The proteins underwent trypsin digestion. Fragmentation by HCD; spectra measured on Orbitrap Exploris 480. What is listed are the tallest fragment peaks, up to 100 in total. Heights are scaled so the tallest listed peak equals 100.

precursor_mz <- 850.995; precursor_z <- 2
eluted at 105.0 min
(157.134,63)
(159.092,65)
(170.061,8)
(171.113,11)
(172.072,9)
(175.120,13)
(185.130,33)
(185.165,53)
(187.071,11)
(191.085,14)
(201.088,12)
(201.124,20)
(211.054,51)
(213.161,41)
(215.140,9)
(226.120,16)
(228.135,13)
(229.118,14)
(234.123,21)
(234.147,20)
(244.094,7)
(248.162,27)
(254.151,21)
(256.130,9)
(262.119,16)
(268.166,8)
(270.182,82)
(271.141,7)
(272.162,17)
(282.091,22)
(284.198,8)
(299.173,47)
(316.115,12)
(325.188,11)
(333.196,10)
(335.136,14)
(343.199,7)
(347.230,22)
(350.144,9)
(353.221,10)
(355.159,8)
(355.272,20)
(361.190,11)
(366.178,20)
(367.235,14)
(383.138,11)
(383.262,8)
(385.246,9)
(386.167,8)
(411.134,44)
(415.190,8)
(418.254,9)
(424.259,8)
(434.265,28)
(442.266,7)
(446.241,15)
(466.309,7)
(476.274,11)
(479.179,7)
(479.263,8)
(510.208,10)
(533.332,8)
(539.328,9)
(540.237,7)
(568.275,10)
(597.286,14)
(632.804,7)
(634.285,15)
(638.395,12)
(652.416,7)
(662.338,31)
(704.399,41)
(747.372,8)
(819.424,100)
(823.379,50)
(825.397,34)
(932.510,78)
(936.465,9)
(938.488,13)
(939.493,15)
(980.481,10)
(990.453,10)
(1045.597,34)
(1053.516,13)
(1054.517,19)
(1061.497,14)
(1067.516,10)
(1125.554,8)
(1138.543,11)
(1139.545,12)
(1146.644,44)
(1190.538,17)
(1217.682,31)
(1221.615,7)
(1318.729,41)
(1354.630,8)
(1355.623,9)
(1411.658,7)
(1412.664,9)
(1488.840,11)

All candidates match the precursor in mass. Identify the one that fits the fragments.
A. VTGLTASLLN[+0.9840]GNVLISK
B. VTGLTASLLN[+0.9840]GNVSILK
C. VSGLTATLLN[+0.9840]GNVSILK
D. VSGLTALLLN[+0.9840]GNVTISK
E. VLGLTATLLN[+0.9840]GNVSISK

The answer is E, VLGLTATLLN[+0.9840]GNVSISK.

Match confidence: 0.99
Labelled peaks: y8 819.42; b3 270.18; y9 932.51; a2 185.17; y11 1146.64; y13 1318.73; y7 704.40; b2 213.16; y10 1045.60; y12 1217.68; y4 434.27; y3 347.23; int(GLT-H2O) 254.15; y2 234.15; a4 355.27; int(GLT) 272.16; b7-H2O 638.40; y15 1488.84; int(LGLT) 385.25; int(LGL) 284.20; y5 533.33; int(N[+0.9840]GNV) 386.17; b4 383.26; b5-H2O 466.31; int(GLTA) 343.20; int(GNV) 271.14